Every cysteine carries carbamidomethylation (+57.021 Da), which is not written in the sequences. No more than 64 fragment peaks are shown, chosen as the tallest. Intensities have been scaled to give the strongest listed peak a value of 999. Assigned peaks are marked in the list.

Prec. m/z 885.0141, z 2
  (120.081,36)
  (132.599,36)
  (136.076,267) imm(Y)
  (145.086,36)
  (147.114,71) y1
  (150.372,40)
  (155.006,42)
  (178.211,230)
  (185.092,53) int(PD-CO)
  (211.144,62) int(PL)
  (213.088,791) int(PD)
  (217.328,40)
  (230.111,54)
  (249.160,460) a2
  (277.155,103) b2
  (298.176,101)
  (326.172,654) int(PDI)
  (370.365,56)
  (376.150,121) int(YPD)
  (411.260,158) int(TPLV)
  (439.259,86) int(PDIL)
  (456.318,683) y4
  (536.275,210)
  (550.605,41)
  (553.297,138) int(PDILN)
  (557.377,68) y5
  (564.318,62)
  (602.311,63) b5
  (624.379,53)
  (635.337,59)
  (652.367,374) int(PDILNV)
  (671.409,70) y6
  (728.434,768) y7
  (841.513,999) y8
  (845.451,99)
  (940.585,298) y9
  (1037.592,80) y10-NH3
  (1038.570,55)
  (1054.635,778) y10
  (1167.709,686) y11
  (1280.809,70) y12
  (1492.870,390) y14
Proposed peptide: IYPDILNVIGNTPLVK [very strong]
Mods: none
Monoisotopic mass: 1768.0135 Da
Mass error: +0.1 ppm
Explained intensity: 87%
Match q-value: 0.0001
Protein match: Cystathionine beta-synthase (LOC113504890, A0A7E5WSQ6)
Protein positions: 36-51
Taxon: Trichoplusia ni
Measured neutral mass: 1768.014 Da

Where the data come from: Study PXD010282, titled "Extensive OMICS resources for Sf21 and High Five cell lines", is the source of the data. The study covers Spodoptera frugiperda and Trichoplusia ni. The sample: strain: High Five; material: cells; extract: tryptic peptides, high pH reversed-phase prefractionated; method: MaxQuant Andromeda peak list, HCD FTMS. Digestion enzyme: trypsin. Processing: isotope clusters collapsed and converted to charge 1; other peaks left as measured.